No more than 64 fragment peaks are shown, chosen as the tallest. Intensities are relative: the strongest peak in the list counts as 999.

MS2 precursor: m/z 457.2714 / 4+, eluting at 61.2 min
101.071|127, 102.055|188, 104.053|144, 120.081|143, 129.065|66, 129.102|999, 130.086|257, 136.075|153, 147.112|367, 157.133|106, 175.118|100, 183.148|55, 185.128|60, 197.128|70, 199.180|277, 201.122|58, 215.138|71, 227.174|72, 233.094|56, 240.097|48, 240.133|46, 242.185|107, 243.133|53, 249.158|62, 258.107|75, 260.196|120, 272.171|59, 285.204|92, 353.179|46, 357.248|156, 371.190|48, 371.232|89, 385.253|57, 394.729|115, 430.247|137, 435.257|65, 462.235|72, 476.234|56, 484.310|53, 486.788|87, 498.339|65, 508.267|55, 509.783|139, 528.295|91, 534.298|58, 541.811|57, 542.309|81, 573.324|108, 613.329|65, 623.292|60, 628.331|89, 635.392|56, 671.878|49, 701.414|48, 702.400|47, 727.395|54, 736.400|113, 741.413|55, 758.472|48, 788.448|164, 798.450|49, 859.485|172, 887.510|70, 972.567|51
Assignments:
101.071	Imm-Q
102.055	Imm-E
129.102	y1-H2O+
130.086	y1-NH3+
147.112	y1+
199.180	a2+
227.174	b2+
242.185	y2-H2O+
260.196	y2+
353.179	internal LEQ-H2O
357.248	y3+
371.190	internal LEQ
394.729	y7++
430.247	y8++
484.310	b4+
486.788	y9++
541.811	y10-H2O++
573.324	y5+
671.878	y12++
701.414	y6+
727.395	y13-H2O++
736.400	y13++
788.448	y7+
859.485	y8+
972.567	y9+
Top hit: LLKELEQLASKDTPIK (almost certain)
Molecular formula: C82H144N20O26
Precursor mass error: +0.2 ppm
Matched intensity: 58%
Organism: Homo sapiens
Precursor neutral mass: 1825.056 Da

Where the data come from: Biological source: Homo sapiens. Sample conditions: material: ejaculated spermatozoa. Protease for the digest: trypsin. Spectra were acquired by HCD fragmentation.